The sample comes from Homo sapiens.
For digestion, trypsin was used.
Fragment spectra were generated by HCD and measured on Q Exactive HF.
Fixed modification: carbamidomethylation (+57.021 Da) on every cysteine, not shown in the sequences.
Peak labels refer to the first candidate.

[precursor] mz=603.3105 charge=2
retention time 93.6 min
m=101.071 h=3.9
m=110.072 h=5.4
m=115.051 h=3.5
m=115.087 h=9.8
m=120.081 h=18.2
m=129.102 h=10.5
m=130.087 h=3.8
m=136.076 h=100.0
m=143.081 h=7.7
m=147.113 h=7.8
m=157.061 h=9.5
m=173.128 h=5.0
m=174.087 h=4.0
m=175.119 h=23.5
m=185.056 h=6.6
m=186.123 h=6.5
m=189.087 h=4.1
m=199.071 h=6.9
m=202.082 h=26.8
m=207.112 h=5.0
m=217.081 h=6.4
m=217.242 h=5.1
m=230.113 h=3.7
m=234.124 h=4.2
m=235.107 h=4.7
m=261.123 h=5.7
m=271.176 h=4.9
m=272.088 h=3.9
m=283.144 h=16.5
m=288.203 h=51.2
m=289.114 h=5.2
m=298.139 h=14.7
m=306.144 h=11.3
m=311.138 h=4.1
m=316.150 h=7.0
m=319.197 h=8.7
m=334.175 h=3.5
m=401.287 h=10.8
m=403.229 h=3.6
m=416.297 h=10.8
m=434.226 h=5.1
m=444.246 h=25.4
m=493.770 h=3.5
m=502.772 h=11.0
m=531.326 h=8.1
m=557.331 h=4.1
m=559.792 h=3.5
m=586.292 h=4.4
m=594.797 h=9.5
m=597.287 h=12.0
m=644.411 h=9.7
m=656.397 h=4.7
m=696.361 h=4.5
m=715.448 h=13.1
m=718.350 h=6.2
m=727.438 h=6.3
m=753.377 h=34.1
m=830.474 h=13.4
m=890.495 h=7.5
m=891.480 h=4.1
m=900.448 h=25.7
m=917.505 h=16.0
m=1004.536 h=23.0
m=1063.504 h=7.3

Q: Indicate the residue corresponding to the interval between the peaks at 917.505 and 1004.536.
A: A difference of 87.031 is observed; it matches serine (S), residue mass 87.032.

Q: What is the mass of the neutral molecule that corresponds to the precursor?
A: 1204.606 Da, i.e. (m/z − 1.00728) × 2.

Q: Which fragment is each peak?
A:
* 175.119 = y(1) +R
* 288.203 = y(2) +I
* 416.297 = y(3) +K
* 531.326 = y(4) +D
* 644.411 = y(5) +L
* 715.448 = y(6) +A
* 830.474 = y(7) +D
* 917.505 = y(8) +S
* 1004.536 = y(9) +S
* 502.772 = y(9)²⁺
* 559.792 = y(10)²⁺ +N
* 202.082 = b(2) +SN
* 289.114 = b(3) +S
* 271.176 = y(2)-NH3
* 493.770 = y(9)-H2O²⁺
* 185.056 = b(2)-NH3
* 272.088 = b(3)-NH3
* 174.087 = a(2)
* 594.797 = p-NH3²⁺

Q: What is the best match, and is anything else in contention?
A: SNSSDALDKIR
How sure: 99%